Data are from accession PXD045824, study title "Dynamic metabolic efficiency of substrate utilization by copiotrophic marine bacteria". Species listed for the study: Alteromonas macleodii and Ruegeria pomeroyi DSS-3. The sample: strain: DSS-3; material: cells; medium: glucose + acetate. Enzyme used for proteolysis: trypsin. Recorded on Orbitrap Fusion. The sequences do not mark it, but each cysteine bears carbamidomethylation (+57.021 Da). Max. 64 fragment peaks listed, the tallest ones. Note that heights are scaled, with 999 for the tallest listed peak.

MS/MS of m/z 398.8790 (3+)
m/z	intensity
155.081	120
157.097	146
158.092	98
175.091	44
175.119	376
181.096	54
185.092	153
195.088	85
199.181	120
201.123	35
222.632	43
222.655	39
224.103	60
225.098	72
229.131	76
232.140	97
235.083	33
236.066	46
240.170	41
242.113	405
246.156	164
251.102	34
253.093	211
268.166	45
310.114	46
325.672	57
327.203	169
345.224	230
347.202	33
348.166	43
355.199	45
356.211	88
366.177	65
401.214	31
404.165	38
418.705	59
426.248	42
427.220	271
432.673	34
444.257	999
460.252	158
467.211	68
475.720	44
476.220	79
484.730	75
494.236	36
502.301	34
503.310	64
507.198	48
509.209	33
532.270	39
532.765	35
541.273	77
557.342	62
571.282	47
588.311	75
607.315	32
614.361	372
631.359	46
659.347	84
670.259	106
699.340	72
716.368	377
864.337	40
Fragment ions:
y1 175.119
y2 246.156
y3 345.224
y4 460.252
y5 588.311
y6 659.347
y7 716.368
y8++ 427.220
y9++ 484.730
y10++ 541.273
b6 607.315
y1-NH3 158.092
y2-NH3 229.131
y5-NH3 571.282
y7-NH3 699.340
y8-NH3++ 418.705
y9-H2O++ 475.720
y9-NH3++ 476.220
y10-H2O++ 532.270
y10-NH3++ 532.765
a2 199.181
int(DHG) 310.114
int(LDH) 366.177
Best match: LLDHGAQDVAR (secure, 99%)
PTMs: none
Chemical formula: C50H83N17O17
Calculated monoisotopic mass: 1193.6153 Da
Matched intensity: 39%
From protein: SIS domain protein (SPO1843, Q5LSC5)
Location: 22-32
Species: Ruegeria pomeroyi
Order not fixed by the main ion series: none
Apparently also in the isolation window: SPGIPTAR (2+, m/z 399.73): b2 185.092, b3 242.113, y3 347.202, b4 355.199, y4 444.257, y5 557.342, y6 614.361